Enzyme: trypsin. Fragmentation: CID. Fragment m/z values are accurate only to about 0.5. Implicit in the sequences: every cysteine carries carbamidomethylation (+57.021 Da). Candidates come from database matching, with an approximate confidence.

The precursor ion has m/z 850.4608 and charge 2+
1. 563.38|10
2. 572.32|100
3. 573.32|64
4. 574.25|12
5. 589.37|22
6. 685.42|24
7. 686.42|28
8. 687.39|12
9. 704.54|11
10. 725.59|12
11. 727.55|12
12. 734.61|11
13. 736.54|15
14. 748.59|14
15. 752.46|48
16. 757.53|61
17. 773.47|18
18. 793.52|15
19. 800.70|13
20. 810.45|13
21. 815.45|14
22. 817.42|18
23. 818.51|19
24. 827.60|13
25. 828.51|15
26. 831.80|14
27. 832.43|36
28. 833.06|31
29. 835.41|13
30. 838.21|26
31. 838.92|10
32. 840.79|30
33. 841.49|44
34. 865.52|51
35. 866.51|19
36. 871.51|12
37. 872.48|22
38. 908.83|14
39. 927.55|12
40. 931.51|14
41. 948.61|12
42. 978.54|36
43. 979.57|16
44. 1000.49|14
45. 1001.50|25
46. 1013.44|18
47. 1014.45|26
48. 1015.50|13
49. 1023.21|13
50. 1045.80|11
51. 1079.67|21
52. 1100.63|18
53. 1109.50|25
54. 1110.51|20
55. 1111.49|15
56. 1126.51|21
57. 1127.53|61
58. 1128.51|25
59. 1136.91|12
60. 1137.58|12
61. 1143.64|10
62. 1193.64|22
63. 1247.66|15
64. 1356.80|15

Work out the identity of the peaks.
589.37: y5
752.46: y6
865.52: y7
978.54: y8
1079.67: y9
1193.64: y10
1356.80: y11
835.41: b7
948.61: b8
572.32: y5-NH3
817.42: b7-H2O
931.51: b8-NH3
841.49: precursor-H2O(2+)
866.51: y7 M+1
979.57: y8 M+1

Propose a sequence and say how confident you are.
1) LTEYNTLLYTDLIK, 99%